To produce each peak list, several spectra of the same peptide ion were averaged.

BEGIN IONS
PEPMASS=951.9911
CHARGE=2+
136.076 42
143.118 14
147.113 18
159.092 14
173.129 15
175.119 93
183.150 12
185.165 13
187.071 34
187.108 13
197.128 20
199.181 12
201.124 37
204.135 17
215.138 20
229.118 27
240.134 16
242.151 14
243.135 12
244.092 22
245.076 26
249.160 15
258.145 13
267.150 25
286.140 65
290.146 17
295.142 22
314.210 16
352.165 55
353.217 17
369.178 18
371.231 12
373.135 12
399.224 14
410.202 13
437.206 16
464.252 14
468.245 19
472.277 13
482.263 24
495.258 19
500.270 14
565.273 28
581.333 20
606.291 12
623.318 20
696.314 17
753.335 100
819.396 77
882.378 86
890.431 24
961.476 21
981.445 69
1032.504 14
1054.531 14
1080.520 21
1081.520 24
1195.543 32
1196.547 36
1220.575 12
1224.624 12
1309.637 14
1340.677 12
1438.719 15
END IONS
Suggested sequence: FFGLVDGLNFAVQYQGK
Confidence in the match: 99%
Next best: none in contention
Modifications: none
Elemental formula: C91H131N21O24
Share of listed intensity explained: 18%
Bonds covered: 9 of 16
Protein's organism: Escherichia coli
Order taken from the database: V5-D6, G7-L8, N9-V12, Y14-Q15
Labelled peaks:
y1	147.113
y2	204.135
y4	495.258
y5	623.318
y9	1054.531
y11	1224.624
y13	1438.719
b2	295.142
b3	352.165
y2-17	187.108
y5-17	606.291
a2	267.150
Y immonium	136.076

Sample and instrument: Species: Escherichia coli. Dissociation method: HCD.